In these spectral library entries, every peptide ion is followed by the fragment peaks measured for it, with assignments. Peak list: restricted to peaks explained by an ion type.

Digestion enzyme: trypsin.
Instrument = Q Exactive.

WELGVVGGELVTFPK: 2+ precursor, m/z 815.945
120.080 250 immonium F
129.102 203 y1-H2O
130.086 45 y1-NH3
143.117 59 int LG-CO
147.112 193 y1
159.091 999 immonium W
171.112 72 int LG
225.121 45 int EL-H2O
243.133 59 int EL
244.091 88 int GGE
244.164 575 y2
270.180 159 int LGV
288.134 309 a2
300.154 76 int ELG
316.128 728 b2
343.162 78 int VGGE
357.175 94 int GGEL
391.233 215 y3
492.280 237 y4
947.515 653 y9
1046.582 300 y10
Conf.: 99%